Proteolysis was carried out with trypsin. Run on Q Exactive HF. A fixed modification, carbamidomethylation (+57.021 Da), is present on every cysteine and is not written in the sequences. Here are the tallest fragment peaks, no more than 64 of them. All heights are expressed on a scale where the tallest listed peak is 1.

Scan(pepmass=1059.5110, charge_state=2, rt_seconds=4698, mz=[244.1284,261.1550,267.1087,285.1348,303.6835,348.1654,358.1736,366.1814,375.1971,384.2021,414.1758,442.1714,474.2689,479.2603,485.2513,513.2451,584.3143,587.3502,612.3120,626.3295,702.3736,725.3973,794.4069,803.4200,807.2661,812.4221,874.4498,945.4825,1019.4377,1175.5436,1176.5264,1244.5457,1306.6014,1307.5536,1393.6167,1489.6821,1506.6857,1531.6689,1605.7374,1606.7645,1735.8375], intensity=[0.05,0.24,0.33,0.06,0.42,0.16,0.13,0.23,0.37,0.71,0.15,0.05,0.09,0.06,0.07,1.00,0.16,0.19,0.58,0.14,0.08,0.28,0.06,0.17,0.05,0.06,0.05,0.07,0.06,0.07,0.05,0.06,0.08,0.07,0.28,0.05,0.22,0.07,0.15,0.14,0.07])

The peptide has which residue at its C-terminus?
Lysine, K.

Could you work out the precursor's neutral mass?
Multiplying (m/z − 1.00728) by 2 gives a neutral mass of 2117.007 Da.

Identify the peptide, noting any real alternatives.
1. VFHEVLSMDDAATDLVNNK - 0.99

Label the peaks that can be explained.
ion	m/z
y(2)	261.16
y(3)	375.20
y(4)	474.27
y(5)	587.35
y(6)	702.37
y(7)	803.42
y(8)	874.45
y(9)	945.48
y(11)	1175.54
y(12)	1306.60
y(13)	1393.62
y(14)	1506.69
b(3)	384.20
b(4)	513.25
b(5)	612.31
b(6)	725.40
b(7)	812.42
b(11)	1244.55
b(14)	1531.67
y(2)-NH3	244.13
y(3)-NH3	358.17
y(14)-NH3	1489.68
b(7)-H2O	794.41
a(4)	485.25
a(5)	584.31
int. HE	267.11
int. FH	285.13
int. FHE	414.18
int. HEVL	479.26

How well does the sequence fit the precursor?
m/z calculated: 1059.5122. Resulting error: -1.2 ppm.

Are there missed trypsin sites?
Missed cleavages: none.

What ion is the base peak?
Ion b(4) is the peak at m/z 513.2451: the first 4 residues (VFHE), charge 1+.